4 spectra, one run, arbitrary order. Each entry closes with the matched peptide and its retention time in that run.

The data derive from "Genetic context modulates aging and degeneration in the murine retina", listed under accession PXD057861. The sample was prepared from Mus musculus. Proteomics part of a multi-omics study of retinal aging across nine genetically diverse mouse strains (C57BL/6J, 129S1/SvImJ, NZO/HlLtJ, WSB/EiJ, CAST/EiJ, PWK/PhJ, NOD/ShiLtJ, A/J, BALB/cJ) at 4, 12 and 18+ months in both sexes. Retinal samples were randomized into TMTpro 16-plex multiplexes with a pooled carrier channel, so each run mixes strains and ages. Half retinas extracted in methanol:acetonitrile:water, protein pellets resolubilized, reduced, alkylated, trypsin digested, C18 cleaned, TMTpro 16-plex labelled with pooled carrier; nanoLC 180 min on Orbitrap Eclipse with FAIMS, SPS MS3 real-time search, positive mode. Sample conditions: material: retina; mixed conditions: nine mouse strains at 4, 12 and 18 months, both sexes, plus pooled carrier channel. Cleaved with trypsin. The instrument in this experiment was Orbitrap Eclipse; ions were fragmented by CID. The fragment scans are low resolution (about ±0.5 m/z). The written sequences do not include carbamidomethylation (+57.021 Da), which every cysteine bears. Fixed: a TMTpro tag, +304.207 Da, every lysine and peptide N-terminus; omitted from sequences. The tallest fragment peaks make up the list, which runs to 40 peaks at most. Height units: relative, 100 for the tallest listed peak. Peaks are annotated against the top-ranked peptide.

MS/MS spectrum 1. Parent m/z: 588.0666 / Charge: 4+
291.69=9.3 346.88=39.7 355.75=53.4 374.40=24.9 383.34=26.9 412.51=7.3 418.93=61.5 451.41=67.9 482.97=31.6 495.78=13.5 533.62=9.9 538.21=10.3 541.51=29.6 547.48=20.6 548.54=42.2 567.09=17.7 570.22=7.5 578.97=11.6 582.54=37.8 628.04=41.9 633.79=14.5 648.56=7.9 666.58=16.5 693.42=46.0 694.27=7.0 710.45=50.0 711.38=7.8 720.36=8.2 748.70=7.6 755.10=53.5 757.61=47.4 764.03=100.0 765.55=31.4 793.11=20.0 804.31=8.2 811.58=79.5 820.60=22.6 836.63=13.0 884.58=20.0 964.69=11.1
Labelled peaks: 451.41 y1 +K | 582.54 y2 +M | 291.69 y2++ | 710.45 y3 +Q | 355.75 y3++ | 412.51 y4++ +I | 570.22 y7++ +DNS | 628.04 y8++ +D | 693.42 y9++ +M | 757.61 y10++ +Q | 793.11 y11++ +A | 666.58 b3 +IFT | 765.55 b4 +V | 383.34 b4++ | 836.63 b5 +A | 964.69 b6 +Q | 548.54 b7++ +M | 720.36 b10++ +DDN | 764.03 b11++ +S | 820.60 b12++ +I | 547.48 b2-H2O | 648.56 b3-H2O | 755.10 b11-H2O++ | 811.58 b12-H2O++ | 711.38 y3 iso1
Candidate: IFTVAQMDDNSIQMK
Assignment confidence: near certain
RT: 109.5 min

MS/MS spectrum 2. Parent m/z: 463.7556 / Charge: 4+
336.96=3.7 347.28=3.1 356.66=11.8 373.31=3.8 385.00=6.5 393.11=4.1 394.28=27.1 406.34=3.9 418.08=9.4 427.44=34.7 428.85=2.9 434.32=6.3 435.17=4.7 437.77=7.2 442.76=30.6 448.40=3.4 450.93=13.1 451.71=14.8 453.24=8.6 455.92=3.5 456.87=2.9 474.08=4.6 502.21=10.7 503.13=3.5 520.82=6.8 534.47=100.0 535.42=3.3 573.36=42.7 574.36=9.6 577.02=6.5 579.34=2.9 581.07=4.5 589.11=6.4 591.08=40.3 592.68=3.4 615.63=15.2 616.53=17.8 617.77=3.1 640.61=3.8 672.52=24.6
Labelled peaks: 373.31 y3 +TPR | 502.21 y4 +E | 573.36 y5 +A | 672.52 y6 +V | 434.32 b1 +E | 534.47 b7++ | 356.66 b7+++ | 591.08 b8++ +I | 427.44 b9+++ +V | 406.34 a1 | 503.13 y4 iso1
Candidate: EDRPGAHIVAETPR
Assignment confidence: near certain
RT: 34.4 min

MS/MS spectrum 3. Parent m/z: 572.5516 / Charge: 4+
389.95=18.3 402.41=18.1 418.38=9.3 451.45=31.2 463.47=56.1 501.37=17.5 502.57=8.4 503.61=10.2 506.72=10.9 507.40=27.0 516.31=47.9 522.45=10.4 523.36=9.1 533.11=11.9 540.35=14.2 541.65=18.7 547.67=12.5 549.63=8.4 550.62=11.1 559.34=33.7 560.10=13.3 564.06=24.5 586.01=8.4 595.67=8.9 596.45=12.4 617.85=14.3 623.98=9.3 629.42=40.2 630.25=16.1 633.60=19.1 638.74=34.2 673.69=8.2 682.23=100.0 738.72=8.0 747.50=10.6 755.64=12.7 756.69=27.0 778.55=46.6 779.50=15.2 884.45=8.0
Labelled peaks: 402.41 y3 +VQR | 501.37 y4 +V | 629.42 y5 +Q | 559.34 y9++ | 638.74 y11++ +SA | 682.23 y12++ +S | 755.64 y13++ +F | 418.38 b1 +L | 778.55 b4 +MND | 463.47 b5++ +F | 586.01 b8++ +SSA | 756.69 b11++ +LNN | 633.60 b9-H2O++ | 630.25 y5 iso1 | 779.50 b4 iso1
Candidate: LMNDFSSALNNFQVVQR
Assignment confidence: near certain
RT: 123.8 min

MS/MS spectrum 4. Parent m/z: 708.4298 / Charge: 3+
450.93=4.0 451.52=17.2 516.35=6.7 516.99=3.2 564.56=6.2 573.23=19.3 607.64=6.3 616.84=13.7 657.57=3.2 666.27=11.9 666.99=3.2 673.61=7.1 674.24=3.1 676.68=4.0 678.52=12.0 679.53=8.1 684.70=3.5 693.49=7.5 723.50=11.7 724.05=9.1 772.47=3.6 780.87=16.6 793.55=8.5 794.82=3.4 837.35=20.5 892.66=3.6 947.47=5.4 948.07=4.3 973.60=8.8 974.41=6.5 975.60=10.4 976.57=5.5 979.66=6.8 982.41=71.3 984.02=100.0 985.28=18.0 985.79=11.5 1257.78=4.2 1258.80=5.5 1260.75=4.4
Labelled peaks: 451.52 y1 +K | 564.56 y2 +L | 678.52 y3 +N | 793.55 y4 +D | 892.66 y5 +V | 979.66 y6 +S | 450.93 b2++ +KY | 516.35 b3++ +M | 573.23 b4++ +L | 616.84 b5++ +S | 666.27 b6++ +V | 723.50 b7++ +D | 780.87 b8++ +N | 837.35 b9++ +L
Candidate: KYMLSVDNLK
Assignment confidence: near certain
RT: 84.0 min